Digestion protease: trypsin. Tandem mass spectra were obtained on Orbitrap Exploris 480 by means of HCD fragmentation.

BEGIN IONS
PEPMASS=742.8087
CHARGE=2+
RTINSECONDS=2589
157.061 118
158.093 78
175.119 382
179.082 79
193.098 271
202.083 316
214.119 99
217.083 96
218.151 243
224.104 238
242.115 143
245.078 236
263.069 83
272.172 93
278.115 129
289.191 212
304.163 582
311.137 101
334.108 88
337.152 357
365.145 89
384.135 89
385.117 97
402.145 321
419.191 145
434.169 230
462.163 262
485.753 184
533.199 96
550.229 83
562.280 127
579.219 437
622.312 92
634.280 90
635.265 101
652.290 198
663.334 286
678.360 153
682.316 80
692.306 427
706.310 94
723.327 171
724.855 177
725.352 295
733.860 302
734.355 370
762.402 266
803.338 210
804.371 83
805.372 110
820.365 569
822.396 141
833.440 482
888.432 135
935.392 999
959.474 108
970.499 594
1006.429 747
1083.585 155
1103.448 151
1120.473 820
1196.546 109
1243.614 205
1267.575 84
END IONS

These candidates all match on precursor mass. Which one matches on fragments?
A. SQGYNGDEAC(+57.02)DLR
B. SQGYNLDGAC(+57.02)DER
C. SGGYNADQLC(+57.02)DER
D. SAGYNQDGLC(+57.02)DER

Final answer: C, SGGYNADQLC(+57.02)DER. b and y ions with a match: 4 for A, 7 for B, 12 for C and 6 for D.

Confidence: 99%
Matched peaks: 158.093 [y1-NH3] | 175.119 [y1] | 202.083 [b3] | 217.083 [DE-CO internal] | 245.078 [DE internal] | 278.115 [YN internal] | 304.163 [y2] | 337.152 [a4] | 365.145 [b4] | 419.191 [y3] | 462.163 [b5-NH3] | 533.199 [b6-NH3] | 550.229 [b6] | 579.219 [y4] | 692.306 [y5] | 803.338 [y6-NH3] | 820.365 [y6] | 935.392 [y7] | 1006.429 [y8] | 1103.448 [y9-NH3] | 1120.473 [y9]